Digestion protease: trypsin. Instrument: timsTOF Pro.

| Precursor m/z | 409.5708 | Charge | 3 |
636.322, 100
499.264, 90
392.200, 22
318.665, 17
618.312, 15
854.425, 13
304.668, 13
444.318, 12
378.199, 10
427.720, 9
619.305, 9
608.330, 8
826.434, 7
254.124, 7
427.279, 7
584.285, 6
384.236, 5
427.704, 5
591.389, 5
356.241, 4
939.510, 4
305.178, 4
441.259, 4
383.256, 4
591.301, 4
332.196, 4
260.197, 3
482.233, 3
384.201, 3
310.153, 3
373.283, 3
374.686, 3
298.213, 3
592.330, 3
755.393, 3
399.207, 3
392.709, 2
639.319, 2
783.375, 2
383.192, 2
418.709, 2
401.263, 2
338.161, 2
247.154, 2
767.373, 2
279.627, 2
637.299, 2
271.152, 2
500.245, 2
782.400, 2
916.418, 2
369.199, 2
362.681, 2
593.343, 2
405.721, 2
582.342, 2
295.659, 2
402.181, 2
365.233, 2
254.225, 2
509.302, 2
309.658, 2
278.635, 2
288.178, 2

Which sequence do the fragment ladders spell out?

The 3+ precursor at m/z 409.5708 corresponds to a neutral mass of 1225.691 Da.

y ions: C-terminus first, starting mass water plus a proton (19.018):
y2 260.197: +241.179 = a gap that may be K + L/I (this step gives no order)
y3 373.283: +113.086 = L/I
y4 444.318: +71.035 = A
y5 591.389: +147.071 = F
Step from the last y ion to MH+: 635.31 = unidentified residues

b ladder, read from the N-terminal end, beginning with a proton (1.007):
b2 271.152: +270.145 = a gap that may be N + R (this step gives no order)
b3 384.236: +113.084 = L/I
b4 499.264: +115.028 = D
b5 636.322: +137.058 = H
b7 854.425: +218.103 = a gap that may be A + F (this step gives no order)
Last b ion to whole peptide (MH+, less water): 354.26 = unidentified residues

Sequence with mass gaps: <270.145>LDHFAL<241.179>. I and L are not distinguished.

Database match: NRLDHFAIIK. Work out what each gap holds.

Gap 270.145 -> NR (270.144)
Gap 241.179 -> IK (241.179)
The peptide's calculated mass is 1225.693 Da.

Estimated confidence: 99%
Explained peaks: 254.12 b2-NH3 | 260.20 y2 | 271.15 b2 | 298.21 internal AII | 309.66 b5-H2O++ | 310.15 b5-NH3++ | 318.67 b5++ | 332.20 internal FAI | 356.24 a3 | 373.28 y3 | 383.19 b6-H2O++ | 384.24 b3 | 392.20 b6++ | 418.71 b7-H2O++ | 427.72 b7++ | 444.32 y4 | 482.23 b4-NH3 | 499.26 b4 | 591.39 y5 | 608.33 a5 | 618.31 b5-H2O | 636.32 b5 | 826.43 a7 | 854.43 b7